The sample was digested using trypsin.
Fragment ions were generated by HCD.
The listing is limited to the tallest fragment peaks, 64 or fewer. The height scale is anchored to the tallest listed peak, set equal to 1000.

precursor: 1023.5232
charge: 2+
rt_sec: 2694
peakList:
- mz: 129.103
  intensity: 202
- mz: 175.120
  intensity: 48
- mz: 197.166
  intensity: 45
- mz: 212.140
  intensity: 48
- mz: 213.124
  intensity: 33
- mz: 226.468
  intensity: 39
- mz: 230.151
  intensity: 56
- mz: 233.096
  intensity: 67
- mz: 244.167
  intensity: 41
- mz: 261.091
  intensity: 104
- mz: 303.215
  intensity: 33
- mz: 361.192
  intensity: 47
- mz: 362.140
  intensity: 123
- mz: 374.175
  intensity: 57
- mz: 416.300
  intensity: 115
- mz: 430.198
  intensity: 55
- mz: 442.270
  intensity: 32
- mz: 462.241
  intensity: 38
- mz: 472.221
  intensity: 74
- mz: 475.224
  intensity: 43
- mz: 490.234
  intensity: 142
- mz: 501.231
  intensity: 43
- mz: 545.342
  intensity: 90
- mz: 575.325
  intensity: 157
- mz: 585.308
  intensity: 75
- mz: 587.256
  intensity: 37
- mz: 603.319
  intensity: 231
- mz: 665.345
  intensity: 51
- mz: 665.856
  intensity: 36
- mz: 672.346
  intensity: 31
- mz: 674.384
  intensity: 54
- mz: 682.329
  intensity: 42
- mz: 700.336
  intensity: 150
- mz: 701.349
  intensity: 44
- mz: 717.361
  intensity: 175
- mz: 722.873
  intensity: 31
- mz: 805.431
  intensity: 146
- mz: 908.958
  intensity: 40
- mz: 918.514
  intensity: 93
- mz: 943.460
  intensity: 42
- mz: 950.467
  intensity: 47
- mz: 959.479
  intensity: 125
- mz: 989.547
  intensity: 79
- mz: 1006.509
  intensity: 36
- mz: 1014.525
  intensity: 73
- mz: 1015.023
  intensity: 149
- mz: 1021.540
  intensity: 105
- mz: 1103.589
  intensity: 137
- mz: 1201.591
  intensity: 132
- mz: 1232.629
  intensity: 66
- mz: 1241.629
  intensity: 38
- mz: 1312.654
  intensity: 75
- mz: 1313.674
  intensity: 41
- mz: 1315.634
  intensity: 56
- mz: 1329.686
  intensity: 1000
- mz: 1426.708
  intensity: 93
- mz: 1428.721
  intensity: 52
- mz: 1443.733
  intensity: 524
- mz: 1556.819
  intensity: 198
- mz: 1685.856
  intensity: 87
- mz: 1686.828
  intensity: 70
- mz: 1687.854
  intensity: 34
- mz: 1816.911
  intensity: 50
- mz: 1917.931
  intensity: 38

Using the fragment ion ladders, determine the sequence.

The 2+ precursor ion, m/z 1023.5232, has neutral mass 2045.032 Da.

We read the y series from the C-terminus, starting from water plus a proton (19.018):
y2 303.215: +284.197 = a gap (could be K + R, in either order)
y3 416.300: +113.085 = L/I
y4 545.342: +129.042 = E
y5 674.384: +129.042 = E
y6 805.431: +131.047 = M
y7 918.514: +113.083 = L/I
y8 989.547: +71.033 = A
y9 1103.589: +114.042 = N
y10 1232.629: +129.040 = E
y11 1329.686: +97.057 = P
y12 1443.733: +114.047 = N
y13 1556.819: +113.086 = L/I
y14 1685.856: +129.037 = E
y15 1816.911: +131.055 = M
The gap from the last y ion to the whole peptide (MH+) is 229.13, which corresponds to a gap (could be K + T, in either order)

b series | from N-terminus | start H+ (1.007):
b2 230.151: +229.144 = a gap (could be K + T, in either order)
b3 361.192: +131.041 = M
b4 490.234: +129.042 = E
b5 603.319: +113.085 = L/I
b6 717.361: +114.042 = N
b8 943.460: +226.099 = a gap (could be E + P, in either order)
b ion 1241.629: +298.169 = a gap, not read here

What the steps support is [229.144]MELNPENALMEEL[284.197]; they leave the rest open. L stands for leucine or isoleucine, which have the same mass.

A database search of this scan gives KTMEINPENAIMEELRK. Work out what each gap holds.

229.144 = KT (calculated 229.143)
284.197 = RK (calculated 284.196)
Whole peptide: calculated 2045.029 Da, measured 2045.032.

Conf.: confident
Identified fragments: [(129.103, "y1-H2O"), (212.140, "b2-H2O"), (213.124, "b2-NH3"), (230.151, "b2"), (233.096, "int. TM"), (261.091, "int. ME"), (303.215, "y2"), (361.192, "b3"), (362.140, "int. TME"), (374.175, "int. MEI"), (416.300, "y3"), (462.241, "a4"), (472.221, "b4-H2O"), (475.224, "int. TMEI"), (490.234, "b4"), (545.342, "y4"), (575.325, "a5"), (585.308, "b5-H2O"), (603.319, "b5"), (665.345, "y11++"), (674.384, "y5"), (700.336, "b6-NH3"), (717.361, "b6"), (805.431, "y6"), (908.958, "y15++"), (918.514, "y7"), (943.460, "b8"), (950.467, "b16++"), (959.479, "y16++"), (989.547, "y8"), (1014.525, "precursor-H2O++"), (1015.023, "precursor-NH3++"), (1103.589, "y9"), (1232.629, "y10"), (1241.629, "b11"), (1312.654, "y11-NH3"), (1329.686, "y11"), (1426.708, "y12-NH3"), (1443.733, "y12"), (1556.819, "y13"), (1685.856, "y14"), (1816.911, "y15"), (1917.931, "y16")]